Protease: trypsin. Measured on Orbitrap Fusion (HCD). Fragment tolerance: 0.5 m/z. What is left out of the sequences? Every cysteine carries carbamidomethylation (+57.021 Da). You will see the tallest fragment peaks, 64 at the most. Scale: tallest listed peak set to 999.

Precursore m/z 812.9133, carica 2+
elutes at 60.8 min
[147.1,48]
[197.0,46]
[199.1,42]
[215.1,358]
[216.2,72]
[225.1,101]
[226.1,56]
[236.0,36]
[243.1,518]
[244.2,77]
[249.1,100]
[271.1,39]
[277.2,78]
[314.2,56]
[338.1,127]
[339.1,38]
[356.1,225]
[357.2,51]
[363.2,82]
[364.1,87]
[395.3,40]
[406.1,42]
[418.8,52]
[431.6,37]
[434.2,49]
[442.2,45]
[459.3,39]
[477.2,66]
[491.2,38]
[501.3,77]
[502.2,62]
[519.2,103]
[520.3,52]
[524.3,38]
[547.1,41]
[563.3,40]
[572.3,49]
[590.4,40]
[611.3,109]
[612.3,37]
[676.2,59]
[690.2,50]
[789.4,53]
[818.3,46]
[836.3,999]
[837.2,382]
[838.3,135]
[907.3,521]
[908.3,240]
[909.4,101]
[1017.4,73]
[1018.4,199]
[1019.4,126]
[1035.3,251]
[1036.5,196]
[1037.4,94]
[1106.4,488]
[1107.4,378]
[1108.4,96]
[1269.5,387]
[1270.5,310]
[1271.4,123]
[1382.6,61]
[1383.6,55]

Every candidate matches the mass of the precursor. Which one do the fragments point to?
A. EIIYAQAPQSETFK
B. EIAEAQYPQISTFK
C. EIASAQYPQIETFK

Best fit: A
Number of matched b and y ions: 16 for A, 5 for B and 7 for C.

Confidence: confident, 99%
Ions assigned: y7 = 836.3 | y8 = 907.3 | b2 = 243.1 | y10 = 1106.4 | y11 = 1269.5 | y7 isotope = 837.2 | y10 isotope = 1107.4 | a2 = 215.1 | y11 isotope = 1270.5 | y9 = 1035.3 | y8 isotope = 908.3 | b3 = 356.1 | y9-NH3 = 1018.4 | y9 isotope = 1036.5 | b3-H2O = 338.1 | y9-NH3 isotope = 1019.4 | y5 = 611.3 | b4 = 519.2 | b2-H2O = 225.1 | b4-H2O = 501.3 | y9-H2O = 1017.4 | y12 = 1382.6 | y12 isotope = 1383.6 | b7 = 789.4 | y7²⁺ = 418.8 | b3 isotope = 357.2 | a6 = 690.2 | b5-H2O = 572.3 | y1 = 147.1 | y7-H2O = 818.3 | b5 = 590.4 | y3 = 395.3 | y4 = 524.3 | a4 = 491.2 | y5 isotope = 612.3